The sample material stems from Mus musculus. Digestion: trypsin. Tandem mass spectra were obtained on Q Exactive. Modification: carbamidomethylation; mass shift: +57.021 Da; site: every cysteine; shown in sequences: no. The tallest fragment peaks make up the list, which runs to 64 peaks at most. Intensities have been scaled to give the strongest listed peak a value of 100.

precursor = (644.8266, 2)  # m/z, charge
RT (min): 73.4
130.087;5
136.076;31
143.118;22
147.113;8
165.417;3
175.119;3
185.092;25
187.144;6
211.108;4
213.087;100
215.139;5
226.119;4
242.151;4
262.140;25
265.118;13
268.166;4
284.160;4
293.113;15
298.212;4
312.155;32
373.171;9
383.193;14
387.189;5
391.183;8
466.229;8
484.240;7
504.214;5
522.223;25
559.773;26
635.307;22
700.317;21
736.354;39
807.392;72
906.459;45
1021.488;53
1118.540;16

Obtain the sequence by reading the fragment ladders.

Precursor m/z = 644.8266, charge = 2+, neutral mass = 1287.639 Da.

The y series goes from the C-terminus, and its starting value is water plus a proton (19.018):
y1 147.113: +128.095 = K
y2 262.140: +115.027 = D
y3 391.183: +129.043 = E
y4 522.223: +131.040 = M
y5 635.307: +113.084 = L/I
y6 736.354: +101.047 = T
y7 807.392: +71.038 = A
y8 906.459: +99.067 = V
y9 1021.488: +115.029 = D
y10 1118.540: +97.052 = P
The last y ion falls 170.11 short of MH+, which corresponds to perhaps A + V, or G + L/I (order unknown)

b ladder from the N-terminus, baseline proton = 1.007:
b(n) 268.166: +267.159 = residues not identified by this step
b(n) 383.193: +115.027 = D

Sequence with mass gaps: {170.11}PDVATLMEDK. Any L could be I.

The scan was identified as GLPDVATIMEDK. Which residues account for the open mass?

- GL: calculated 170.106, observed 170.11
The peptide's calculated mass is 1287.638 Da.

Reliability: 99%
Peak identities: y1-NH3 130.087; a2 143.118; y1 147.113; int PD-CO 185.092; int TI-CO 187.144; int PD 213.087; int TI 215.139; y2 262.140; b3 268.166; int PDV 312.155; y3-H2O 373.171; b4 383.193; int DVAT 387.189; y3 391.183; int PDVAT 484.240; y4-H2O 504.214; y4 522.223; y10++ 559.773; y5 635.307; y6 736.354; y7 807.392; y8 906.459; y9 1021.488; y10 1118.540